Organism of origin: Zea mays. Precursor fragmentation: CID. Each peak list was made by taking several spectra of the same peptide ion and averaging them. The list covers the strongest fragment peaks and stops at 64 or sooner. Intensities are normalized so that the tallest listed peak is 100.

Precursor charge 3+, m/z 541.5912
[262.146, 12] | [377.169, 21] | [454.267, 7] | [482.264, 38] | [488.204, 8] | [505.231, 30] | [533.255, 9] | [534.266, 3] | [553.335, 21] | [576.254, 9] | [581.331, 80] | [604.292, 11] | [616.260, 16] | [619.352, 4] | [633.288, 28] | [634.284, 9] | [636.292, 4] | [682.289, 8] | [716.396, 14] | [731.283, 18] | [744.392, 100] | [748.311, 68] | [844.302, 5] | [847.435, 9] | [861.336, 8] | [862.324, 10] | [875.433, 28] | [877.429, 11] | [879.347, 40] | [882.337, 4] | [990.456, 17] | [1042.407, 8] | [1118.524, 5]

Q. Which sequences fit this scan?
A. RPVEVYMDQQDSR, 0.99

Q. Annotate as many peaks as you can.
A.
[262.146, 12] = y2 | [377.169, 21] = y3 | [454.267, 7] = a4 | [482.264, 38] = b4 | [488.204, 8] = y4-NH3 | [505.231, 30] = y4 | [533.255, 9] = unknown | [534.266, 3] = unknown | [553.335, 21] = a5 | [576.254, 9] = unknown | [581.331, 80] = b5 | [604.292, 11] = unknown | [616.260, 16] = y5-NH3 | [619.352, 4] = unknown | [633.288, 28] = y5 | [634.284, 9] = y5 13C | [636.292, 4] = unknown | [682.289, 8] = unknown | [716.396, 14] = a6 | [731.283, 18] = y6-NH3 | [744.392, 100] = b6 | [748.311, 68] = y6 | [844.302, 5] = unknown | [847.435, 9] = a7 | [861.336, 8] = y7-H2O | [862.324, 10] = y7-NH3 | [875.433, 28] = b7 | [877.429, 11] = unknown | [879.347, 40] = y7 | [882.337, 4] = unknown | [990.456, 17] = b8 | [1042.407, 8] = y8 | [1118.524, 5] = b9

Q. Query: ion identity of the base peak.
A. The peak at m/z 744.392 is assigned to b6, which represents the first 6 residues (RPVEVY), charge 1+.